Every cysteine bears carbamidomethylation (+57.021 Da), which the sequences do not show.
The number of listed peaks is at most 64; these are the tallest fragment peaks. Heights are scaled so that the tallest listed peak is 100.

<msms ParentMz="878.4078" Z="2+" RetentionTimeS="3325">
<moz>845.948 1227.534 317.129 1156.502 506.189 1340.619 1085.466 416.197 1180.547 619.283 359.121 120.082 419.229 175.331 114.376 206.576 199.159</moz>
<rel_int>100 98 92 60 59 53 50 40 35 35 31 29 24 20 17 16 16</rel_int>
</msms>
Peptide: GMQVLAACFTEEGSQK
Confidence: 90%
Elemental formula: C73H118N20O26S2 | Precursor error: +2.4 ppm | Share of listed intensity explained: 58% | Backbone bonds with an ion: 6 of 15 | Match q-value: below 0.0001 | Species: Homo sapiens | Observed mass: 1754.801 Da | Residues whose order the peaks leave open: G1-Q3, C8-E12, G13-K16
Peak assignments:
  419.229 y4
  1085.466 y9
  1156.502 y10
  1227.534 y11
  1340.619 y12
  317.129 b3
  416.197 b4
  120.082 F immonium

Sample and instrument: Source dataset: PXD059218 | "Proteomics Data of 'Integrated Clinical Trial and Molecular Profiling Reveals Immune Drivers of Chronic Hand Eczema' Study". Sample origin: Homo sapiens. The sample: material: skin. The proteins were cleaved with trypsin. Mass spectrometer Orbitrap Exploris 480, fragmentation HCD.